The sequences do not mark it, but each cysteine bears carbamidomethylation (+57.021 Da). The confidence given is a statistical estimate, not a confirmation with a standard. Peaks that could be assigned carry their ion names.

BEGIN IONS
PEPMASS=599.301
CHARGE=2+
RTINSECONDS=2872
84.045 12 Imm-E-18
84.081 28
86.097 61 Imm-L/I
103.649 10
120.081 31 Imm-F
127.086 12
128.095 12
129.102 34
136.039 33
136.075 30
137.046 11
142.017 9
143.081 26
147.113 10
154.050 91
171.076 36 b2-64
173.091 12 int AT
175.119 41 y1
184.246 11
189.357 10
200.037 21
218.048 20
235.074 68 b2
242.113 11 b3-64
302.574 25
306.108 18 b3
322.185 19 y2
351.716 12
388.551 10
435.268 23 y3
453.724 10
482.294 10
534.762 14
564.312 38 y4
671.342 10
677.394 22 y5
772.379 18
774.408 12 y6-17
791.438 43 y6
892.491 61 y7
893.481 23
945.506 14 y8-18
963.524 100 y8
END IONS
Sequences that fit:
1. SM[Oxidation]ATNLEIFR (99%)
Mods: oxidation on M2
Calculated monoisotopic mass: 1196.5860 Da
Share of listed intensity explained: 55%
Bonds covered: 8 of 9
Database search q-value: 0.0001

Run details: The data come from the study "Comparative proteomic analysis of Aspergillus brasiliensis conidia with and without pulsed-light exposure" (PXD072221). Taxonomy: Aspergillus brasiliensis CBS 101740. Conditions of this sample: strain: CBS 101740; material: conidia; treatment: untreated control; dose: 0 J/cm2. The digesting enzyme was trypsin. Tandem mass spectra were obtained on Q Exactive HF.